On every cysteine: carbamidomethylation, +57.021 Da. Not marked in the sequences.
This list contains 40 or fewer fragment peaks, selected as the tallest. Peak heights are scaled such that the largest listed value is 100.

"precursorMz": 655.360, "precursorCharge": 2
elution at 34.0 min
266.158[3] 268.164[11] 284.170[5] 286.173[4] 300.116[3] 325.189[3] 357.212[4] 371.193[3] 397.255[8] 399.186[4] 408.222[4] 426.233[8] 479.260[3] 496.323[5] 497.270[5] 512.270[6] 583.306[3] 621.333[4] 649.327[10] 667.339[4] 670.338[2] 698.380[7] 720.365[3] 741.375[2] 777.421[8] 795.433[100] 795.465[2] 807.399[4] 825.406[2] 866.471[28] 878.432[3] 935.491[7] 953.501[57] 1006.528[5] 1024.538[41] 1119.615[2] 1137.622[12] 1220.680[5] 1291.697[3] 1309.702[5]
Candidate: ATLASAPSDVLHK (0.99)
Theoretical neutral mass: 1308.7038 Da
Intensity explained: 87%
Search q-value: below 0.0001
Neutral mass: 1308.705 Da
Peaks accounted for:
m/z 266.16: y2-H2O+
m/z 268.16: b3-H2O+
m/z 284.17: y2+
m/z 286.17: b3+
m/z 300.12: int(PSD)
m/z 357.21: b4+
m/z 397.26: y3+
m/z 399.19: int(PSDV)
m/z 426.23: b5-H2O+
m/z 496.32: y4+
m/z 497.27: b6-H2O+
m/z 512.27: int(PSDVL)
m/z 649.33: int(PSDVLH)
m/z 698.38: y6+
m/z 777.42: y7-H2O+
m/z 795.43: y7+
m/z 866.47: y8+
m/z 935.49: y9-H2O+
m/z 953.50: y9+
m/z 1006.53: y10-H2O+
m/z 1024.54: y10+
m/z 1119.62: y11-H2O+
m/z 1137.62: y11+
m/z 1309.70: parent+

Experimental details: The protein sample was treated with trypsin for digestion. Instrument = timsTOF Pro.